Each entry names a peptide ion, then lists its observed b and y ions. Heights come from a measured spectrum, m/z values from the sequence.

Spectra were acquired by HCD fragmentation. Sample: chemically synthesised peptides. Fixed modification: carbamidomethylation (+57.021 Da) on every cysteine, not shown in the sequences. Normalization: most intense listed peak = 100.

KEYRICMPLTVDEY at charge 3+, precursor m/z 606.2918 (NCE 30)
182.081 100 y1
258.145 2 b2
311.124 5 y2
425.716 1 b6^2
426.151 4 y3
491.236 11 b7^2
539.762 16 b8^2
596.304 46 b9^2
646.828 63 b10^2
690.393 2 b5
696.362 25 b11^2
753.876 78 b12^2
818.397 26 b13^2
850.424 5 b6
981.464 18 b7
1191.601 8 b9
1292.649 2 b10

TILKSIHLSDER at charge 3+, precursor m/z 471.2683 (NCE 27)
175.119 4 y1
215.139 24 b2
304.162 43 y2
310.156 1 y5^2
328.223 2 b3
378.685 6 y6^2
397.250 12 b7^2
419.188 2 y3
435.227 1 y7^2
453.792 2 b8^2
478.743 12 y8^2
497.308 1 b9^2
506.221 21 y4
542.791 24 y9^2
554.822 12 b10^2
599.333 100 y10^2
619.305 23 y5
655.875 4 y11^2
756.363 9 y6
793.493 4 b7
869.448 3 y7
956.480 10 y8

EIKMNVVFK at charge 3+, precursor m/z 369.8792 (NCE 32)
147.113 79 y1
147.594 1 y2^2
197.128 38 y3^2
243.134 1 b2
246.663 1 y4^2
294.181 100 y2
303.684 1 y5^2
371.229 1 b3
393.250 36 y3
492.318 5 y4
606.361 3 y5
616.312 2 b5
715.381 1 b6
737.401 3 y6
865.496 1 y7

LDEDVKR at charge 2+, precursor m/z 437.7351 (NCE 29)
175.119 24 y1
229.118 36 b2
303.214 11 y2
323.680 16 y5^2
381.193 32 y6^2
402.282 24 y3
517.309 32 y4
646.352 79 y5
761.379 100 y6

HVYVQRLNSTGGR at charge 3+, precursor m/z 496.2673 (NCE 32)
175.119 2 y1
237.135 17 b2
289.162 1 y3
390.210 1 y4
392.217 1 b6^2
400.198 1 b3
430.738 1 y8^2
477.242 2 y5
494.768 3 y9^2
544.302 8 y10^2
591.284 2 y6
625.834 100 y11^2
627.325 2 b5
628.331 1 b11^2
675.368 44 y12^2
704.369 3 y7

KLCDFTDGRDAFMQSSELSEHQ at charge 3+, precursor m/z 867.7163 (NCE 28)
147.076 100 y1
242.186 12 b2
284.135 63 y2
402.217 5 b3
413.178 9 y3
500.210 23 y4
517.244 19 b4
604.772 7 b10^2
613.294 14 y5
640.290 5 b11^2
664.312 6 b5
713.825 13 b12^2
742.337 6 y6
779.345 19 b13^2
829.369 17 y7
843.374 23 b14^2
861.381 48 y15^2
880.387 27 b7
886.890 9 b15^2
916.401 33 y8
918.894 7 y16^2
969.418 22 y17^2
994.927 21 b17^2
1042.953 29 y18^2
1044.459 8 y9
1051.469 16 b18^2
1100.466 24 y19^2
1159.507 33 b20^2
1180.481 53 y20^2
1237.023 25 y21^2

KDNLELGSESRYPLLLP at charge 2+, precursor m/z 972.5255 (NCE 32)
116.071 100 y1
229.155 30 y2
244.129 37 b2
358.172 29 b3
471.256 37 b4
600.299 19 b5
615.310 22 b11^2
713.383 19 b6
858.452 15 b15^2

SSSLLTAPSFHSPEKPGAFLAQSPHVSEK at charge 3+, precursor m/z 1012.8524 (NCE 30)
147.113 3 y1
175.071 4 b2
262.103 15 b3
276.155 2 y2
363.187 14 y3
375.187 27 b4
462.256 6 y4
488.271 11 b5
589.319 9 b6
599.315 4 y5
660.356 8 b7
696.367 24 y6
734.383 15 y14^2
783.400 12 y7
798.431 3 y15^2
833.925 3 b16^2
911.458 26 y8
911.478 26 y17^2
954.994 9 y18^2
971.489 2 b19^2
982.495 23 y9
1023.524 10 y19^2
1095.579 11 y10
1128.568 6 b11
1140.574 5 y21^2
1171.095 3 b23^2
1189.100 100 y22^2
1215.600 7 b12
1224.619 35 y23^2
1242.648 8 y11
1275.143 57 y24^2
1313.685 4 y12
1331.685 25 y25^2
1370.706 4 y13
1441.696 4 b14
1467.759 26 y14
1569.791 5 b15
1595.854 4 y15
1821.949 5 y17